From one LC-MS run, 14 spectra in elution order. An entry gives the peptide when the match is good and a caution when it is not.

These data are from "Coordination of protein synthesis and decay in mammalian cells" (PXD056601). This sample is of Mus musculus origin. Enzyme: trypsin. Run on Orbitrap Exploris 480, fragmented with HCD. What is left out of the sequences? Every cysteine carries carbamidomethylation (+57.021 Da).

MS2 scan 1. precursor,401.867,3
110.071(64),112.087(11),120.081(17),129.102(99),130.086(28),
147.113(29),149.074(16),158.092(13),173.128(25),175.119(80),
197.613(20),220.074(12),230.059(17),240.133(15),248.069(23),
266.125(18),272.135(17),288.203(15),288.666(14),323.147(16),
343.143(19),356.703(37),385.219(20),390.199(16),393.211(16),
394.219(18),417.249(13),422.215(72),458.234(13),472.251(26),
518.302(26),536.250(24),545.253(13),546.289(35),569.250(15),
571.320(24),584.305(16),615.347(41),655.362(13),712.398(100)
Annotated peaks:
  147.113 y(1) +K
  390.199 y(3) +NE
  615.347 y(5) +PK
  712.398 y(6) +P
  356.703 y(6)^2
  129.102 y(1)-18
  130.086 y(1)-17
Candidate sequences:
1) MCSIPPKNEK [almost certain, 99%]
Theoretical neutral mass: 1202.5788 Da
Cleavages seen: 4 of 9
Observed mass: 1202.579 Da
Stretches of unproven order: M1-I4, P6-K7, N8-E9

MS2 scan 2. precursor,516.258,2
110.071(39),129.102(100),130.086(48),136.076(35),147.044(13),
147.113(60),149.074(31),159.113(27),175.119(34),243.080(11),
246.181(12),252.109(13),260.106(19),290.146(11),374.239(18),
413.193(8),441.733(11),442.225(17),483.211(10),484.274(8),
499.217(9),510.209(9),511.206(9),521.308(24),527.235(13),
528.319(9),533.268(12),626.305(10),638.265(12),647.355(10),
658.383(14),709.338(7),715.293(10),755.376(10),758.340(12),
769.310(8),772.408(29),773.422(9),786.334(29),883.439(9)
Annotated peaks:
  147.113 y(1) +K
  246.181 y(2) +V
  374.239 y(4) +GA
  521.308 y(5) +F
  772.408 y(7) +NH
  260.106 b(2) +MQ
  511.206 b(4) +NH
  715.293 b(6) +FG
  786.334 b(7) +A
  129.102 y(1)-18
  130.086 y(1)-17
  755.376 y(7)-17
  883.439 y(8)-17
  442.225 y(8)-17^2
  243.080 b(2)-17
  769.310 b(7)-17
  483.211 a(4)
  758.340 a(7)
  252.109 internal NH
  413.193 internal HFGA
  527.235 internal QNHF
  110.071 Imm-H
Candidate sequences:
1) MQNHFGAVK [almost certain, 99%]
Theoretical neutral mass: 1030.5018 Da
Cleavages seen: 6 of 8
Observed mass: 1030.501 Da
Stretches of unproven order: M1-Q2, N3-H4

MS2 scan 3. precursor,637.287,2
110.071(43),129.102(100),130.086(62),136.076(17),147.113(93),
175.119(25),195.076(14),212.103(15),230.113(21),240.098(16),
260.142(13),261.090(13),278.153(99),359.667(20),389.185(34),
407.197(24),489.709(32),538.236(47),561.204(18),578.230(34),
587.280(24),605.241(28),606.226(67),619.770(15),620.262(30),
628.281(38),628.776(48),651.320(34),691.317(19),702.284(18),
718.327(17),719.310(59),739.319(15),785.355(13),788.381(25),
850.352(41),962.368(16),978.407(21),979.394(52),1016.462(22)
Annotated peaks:
  147.113 y(1) +K
  278.153 y(2) +M
  407.197 y(3) +E
  538.236 y(4) +M
  651.320 y(5) +L
  788.381 y(6) +H
  1016.462 y(8) +NN
  129.102 y(1)-18
  130.086 y(1)-17
  260.142 y(2)-18
  389.185 y(3)-18
  240.098 b(2)-18
  605.241 b(5)-18
  606.226 b(5)-17
  718.327 b(6)-18
  719.310 b(6)-17
  359.667 b(6)-18^2
  850.352 b(7)-17
  978.407 b(8)-18
  979.394 b(8)-17
  489.709 b(8)-18^2
  230.113 a(2)
  628.281 precursor-18^2
  628.776 precursor-17^2
  261.090 internal ME
  110.071 Imm-H
Candidate sequences:
1) QENNHLMEMK [almost certain, 99%]
Theoretical neutral mass: 1272.5591 Da
Cleavages seen: 7 of 9
Observed mass: 1272.559 Da
Stretches of unproven order: Q1-E2

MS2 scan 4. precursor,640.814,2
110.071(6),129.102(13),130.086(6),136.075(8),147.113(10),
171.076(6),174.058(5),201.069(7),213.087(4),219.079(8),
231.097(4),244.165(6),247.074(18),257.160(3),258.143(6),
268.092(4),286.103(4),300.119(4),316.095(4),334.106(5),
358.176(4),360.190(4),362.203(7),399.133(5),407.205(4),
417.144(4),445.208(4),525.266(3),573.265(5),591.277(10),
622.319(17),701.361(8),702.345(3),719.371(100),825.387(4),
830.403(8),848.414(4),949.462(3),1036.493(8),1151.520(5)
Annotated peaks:
  147.113 y(1) +K
  129.102 y(1)-18
  130.086 y(1)-17
  257.160 y(2)-18
  258.143 y(2)-17
  825.387 b(7)-18
  110.071 Imm-H
  136.075 Imm-Y
Candidate sequences:
1) LTNHEFTYQK [about even, 60%]
Observed mass: 1279.613 Da
Likely co-fragmented peptide: MDSTEPPYSQK, charge 2, m/z 641.78; its peaks: b(2) 247.074, b(3) 334.106, y(3) 362.203, y(4) 525.266, y(5) 622.319, y(6) 719.371, y(7) 848.414, y(8) 949.462, y(9) 1036.493, y(10) 1151.520

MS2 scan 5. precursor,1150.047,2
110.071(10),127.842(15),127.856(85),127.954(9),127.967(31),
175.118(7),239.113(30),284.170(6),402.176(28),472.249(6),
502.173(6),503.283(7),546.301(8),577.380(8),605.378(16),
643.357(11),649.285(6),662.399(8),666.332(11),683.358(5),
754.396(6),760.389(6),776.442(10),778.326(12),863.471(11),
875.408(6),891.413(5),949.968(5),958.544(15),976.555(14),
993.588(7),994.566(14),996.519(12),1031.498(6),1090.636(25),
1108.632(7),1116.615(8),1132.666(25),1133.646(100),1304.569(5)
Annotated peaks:
  284.170 y(2) +HK
  546.301 y(4) +VY
  643.357 y(5) +P
  996.519 y(8) +PQQ
  239.113 b(2) +TH
  402.176 b(3) +Y
  110.071 Imm-H
Candidate sequences:
1) THYPAQQGEYQPQQPVYHK [highly likely, 90%]
Theoretical neutral mass: 2298.0818 Da
Cleavages seen: 6 of 18
Observed mass: 2298.079 Da
Stretches of unproven order: T1-H2, P4-Q11, P12-Q14, V16-Y17, H18-K19

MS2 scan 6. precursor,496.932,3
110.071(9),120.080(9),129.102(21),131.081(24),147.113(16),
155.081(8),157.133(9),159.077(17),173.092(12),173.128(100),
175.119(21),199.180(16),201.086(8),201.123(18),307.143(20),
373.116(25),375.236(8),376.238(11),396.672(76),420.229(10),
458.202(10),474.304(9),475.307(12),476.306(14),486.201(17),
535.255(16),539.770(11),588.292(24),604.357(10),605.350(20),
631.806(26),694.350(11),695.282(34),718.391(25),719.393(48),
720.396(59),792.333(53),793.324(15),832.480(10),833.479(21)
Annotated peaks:
  175.119 y(1) +R
  539.770 y(9)^2
  588.292 y(10)^2 +P
  631.806 y(11)^2 +S
  199.180 a(2)
Candidate sequences:
1) ILSPGYEATERPR [highly likely, 90%]
Theoretical neutral mass: 1487.7732 Da
Cleavages seen: 4 of 12
Observed mass: 1487.774 Da
Stretches of unproven order: G5-P12
Likely co-fragmented peptide: SLPCDICK, charge 2, m/z 496.73; its peaks: y(1) 147.113, b(2) 201.123, y(2) 307.143, y(3) 420.229, y(4) 535.255, y(5) 695.282, y(6) 792.333

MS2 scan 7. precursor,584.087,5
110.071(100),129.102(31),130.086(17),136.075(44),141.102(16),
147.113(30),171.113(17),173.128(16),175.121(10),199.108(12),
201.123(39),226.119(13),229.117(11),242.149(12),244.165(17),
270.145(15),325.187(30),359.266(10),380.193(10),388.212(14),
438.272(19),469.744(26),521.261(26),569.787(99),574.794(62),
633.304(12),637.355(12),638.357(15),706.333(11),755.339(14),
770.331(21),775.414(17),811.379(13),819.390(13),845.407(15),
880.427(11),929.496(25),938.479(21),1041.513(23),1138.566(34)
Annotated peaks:
  175.121 y(1) +R
  1041.513 y(9)
  521.261 y(9)^2
  1138.566 y(10) +P
  569.787 y(10)^2
  380.193 y(10)^3
  880.427 y(17)^2
  706.333 y(20)^3 +GYH
  270.145 b(3)-18
  171.113 internal PT-28
  173.128 internal SL-28
  199.108 internal PT
  201.123 internal SL
  110.071 Imm-H
  136.075 Imm-Y
Candidate sequences:
1) SSLPTTVNGYHASGTPAHPPETAHMSLR [about even, 60%]
Observed mass: 2915.399 Da

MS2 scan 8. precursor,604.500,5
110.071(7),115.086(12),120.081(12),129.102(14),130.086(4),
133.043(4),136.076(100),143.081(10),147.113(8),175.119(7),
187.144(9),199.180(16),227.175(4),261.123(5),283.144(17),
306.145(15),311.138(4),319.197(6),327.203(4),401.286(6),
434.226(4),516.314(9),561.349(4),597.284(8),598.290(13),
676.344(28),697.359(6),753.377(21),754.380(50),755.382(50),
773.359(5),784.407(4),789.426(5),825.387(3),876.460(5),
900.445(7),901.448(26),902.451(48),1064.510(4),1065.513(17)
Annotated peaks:
  175.119 y(1) +R
  401.286 y(3) +II
  516.314 y(4) +D
  676.344 y(5) +C
  789.426 y(6) +L
  876.460 y(7) +S
  227.175 b(2) +LI
  199.180 a(2)
  110.071 Imm-H
  133.043 Imm-C(cam)
Candidate sequences:
1) LIEQIHPSKDDNQHSNASQSLCDIIR [highly likely, 90%]
Theoretical neutral mass: 3017.4625 Da
Cleavages seen: 7 of 25
Observed mass: 3017.464 Da
Stretches of unproven order: E3-Q19
Likely co-fragmented peptide: AAYFGVYDTAK, charge 2, m/z 603.29; its peaks: b(2) 143.081, y(1) 147.113, b(3) 306.145, y(3) 319.197, y(4) 434.226, y(5) 597.284, y(7) 753.377, y(8) 900.445

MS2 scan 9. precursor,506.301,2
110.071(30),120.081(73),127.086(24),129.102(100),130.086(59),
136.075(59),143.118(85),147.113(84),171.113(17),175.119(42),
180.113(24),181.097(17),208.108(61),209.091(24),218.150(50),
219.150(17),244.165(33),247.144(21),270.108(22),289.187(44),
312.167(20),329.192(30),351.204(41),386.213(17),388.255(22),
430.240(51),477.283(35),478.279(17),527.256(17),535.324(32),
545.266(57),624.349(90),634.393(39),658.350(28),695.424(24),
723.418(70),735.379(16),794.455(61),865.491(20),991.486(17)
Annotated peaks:
  147.113 y(1) +K
  218.150 y(2) +A
  289.187 y(3) +A
  723.418 b(7)
  794.455 b(8) +A
  865.491 b(9) +A
  129.102 y(1)-18
  130.086 y(1)-17
  181.097 b(2)-18
  351.204 b(4)-18
  171.113 a(2)
  695.424 a(7)
Candidate sequences:
1) TPGLRTPAAK [more likely than not, 65%]
Observed mass: 1010.587 Da

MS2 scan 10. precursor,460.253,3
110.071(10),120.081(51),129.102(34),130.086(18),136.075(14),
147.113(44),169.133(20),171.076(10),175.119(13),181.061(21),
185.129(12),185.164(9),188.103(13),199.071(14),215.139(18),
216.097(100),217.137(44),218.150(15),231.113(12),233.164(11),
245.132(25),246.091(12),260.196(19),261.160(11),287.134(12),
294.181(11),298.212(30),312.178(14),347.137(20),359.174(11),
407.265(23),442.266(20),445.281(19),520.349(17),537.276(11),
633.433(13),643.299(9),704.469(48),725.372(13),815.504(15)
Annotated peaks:
  175.119 y(1) +R
  312.178 y(2) +H
  725.372 y(7)
  215.139 a(2)
  110.071 Imm-H
Candidate sequences:
1) ELNALIGLAGDHR [about even, 60%]
Observed mass: 1377.737 Da

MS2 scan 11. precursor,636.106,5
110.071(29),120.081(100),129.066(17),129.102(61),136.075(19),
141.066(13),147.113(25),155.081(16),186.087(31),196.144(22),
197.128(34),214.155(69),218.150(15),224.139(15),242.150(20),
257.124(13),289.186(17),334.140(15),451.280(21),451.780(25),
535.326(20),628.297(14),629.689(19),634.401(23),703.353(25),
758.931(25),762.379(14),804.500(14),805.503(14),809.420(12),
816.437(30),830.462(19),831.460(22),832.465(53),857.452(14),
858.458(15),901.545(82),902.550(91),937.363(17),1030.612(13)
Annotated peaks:
  937.363 y(8)
  186.087 b(2) +AN
  257.124 b(3) +A
  628.297 b(6) +EEL
  110.071 Imm-H
Candidate sequences:
1) ANAEELASNLKQEGHNLGLLHGDMDQSER [about even, 60%]
Observed mass: 3175.494 Da

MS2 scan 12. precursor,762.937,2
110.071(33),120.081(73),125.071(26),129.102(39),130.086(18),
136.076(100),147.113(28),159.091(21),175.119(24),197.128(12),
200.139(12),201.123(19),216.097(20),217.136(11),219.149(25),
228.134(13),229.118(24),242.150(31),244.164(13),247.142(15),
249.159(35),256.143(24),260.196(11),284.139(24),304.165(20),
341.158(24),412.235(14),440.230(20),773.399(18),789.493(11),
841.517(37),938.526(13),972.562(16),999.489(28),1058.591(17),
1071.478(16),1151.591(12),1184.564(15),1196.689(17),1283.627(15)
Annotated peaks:
  175.119 y(1) +R
  1196.689 y(10)
  216.097 b(2) +TN
  110.071 Imm-H
Candidate sequences:
1) TNIAMLTILHEIR [about even, 55%]
2) KATSLLGGRTGPGGPR [less likely, 15%]
Observed mass: 1523.859 Da

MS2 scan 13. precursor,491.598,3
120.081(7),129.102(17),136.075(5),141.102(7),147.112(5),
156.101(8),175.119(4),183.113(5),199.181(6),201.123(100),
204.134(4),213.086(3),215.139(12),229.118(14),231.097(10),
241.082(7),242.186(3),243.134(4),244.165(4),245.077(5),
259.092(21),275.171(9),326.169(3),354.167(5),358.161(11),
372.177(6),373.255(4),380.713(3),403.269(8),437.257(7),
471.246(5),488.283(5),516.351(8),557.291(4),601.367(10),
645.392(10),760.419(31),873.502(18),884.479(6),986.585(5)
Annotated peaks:
  147.112 y(1) +K
  204.134 y(2) +G
  275.171 y(3) +A
  403.269 y(4) +K
  516.351 y(5) +L
  645.392 y(6) +E
  760.419 y(7) +D
  380.713 y(7)^2
  873.502 y(8) +I
  437.257 y(8)^2
  986.585 y(9) +I
  229.118 b(2) +DI
  358.161 b(3) +E
  129.102 y(1)-18
  201.123 a(2)
  215.139 internal IE-28
  231.097 internal EE-28
  241.082 internal EE-18
  242.186 internal LK
  243.134 internal IE
  245.077 internal DE
  259.092 internal EE
  354.167 internal IEE-18
  372.177 internal IEE
  471.246 internal EIID
Candidate sequences:
1) DIEEIIDELKAGK [almost certain, 99%]
Theoretical neutral mass: 1471.7770 Da
Cleavages seen: 11 of 12
Observed mass: 1471.772 Da
Stretches of unproven order: D1-I2

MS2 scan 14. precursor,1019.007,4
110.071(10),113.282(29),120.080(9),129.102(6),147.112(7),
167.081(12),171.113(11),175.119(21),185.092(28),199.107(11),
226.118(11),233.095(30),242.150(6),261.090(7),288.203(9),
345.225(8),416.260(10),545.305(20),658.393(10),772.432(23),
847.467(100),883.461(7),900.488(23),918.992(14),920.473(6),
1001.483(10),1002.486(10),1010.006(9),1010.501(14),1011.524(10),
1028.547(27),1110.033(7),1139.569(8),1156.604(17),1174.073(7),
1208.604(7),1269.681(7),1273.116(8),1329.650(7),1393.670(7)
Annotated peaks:
  175.119 y(1) +R
  288.203 y(2) +L
  416.260 y(3) +Q
  545.305 y(4) +E
  658.393 y(5) +L
  772.432 y(6) +N
  900.488 y(7) +Q
  1028.547 y(8) +Q
  1156.604 y(9) +Q
  1269.681 y(10) +L
  261.090 b(2) +EM
  883.461 y(7)-17
  1011.524 y(8)-17
  1139.569 y(9)-17
  1329.650 b(24)-18^2
  1393.670 b(25)-18^2
  233.095 a(2)
  171.113 internal PT-28
  199.107 internal PT
  226.118 internal PQ
  242.150 internal QL
  110.071 Imm-H
  120.080 Imm-F
Candidate sequences:
1) EMPTPQLSHVSESVNNSIFHQIAEQLQQQNLEQLR [highly likely, 90%]
Theoretical neutral mass: 4072.0072 Da
Cleavages seen: 11 of 34
Observed mass: 4071.999 Da
Stretches of unproven order: E1-M2, P3-Q25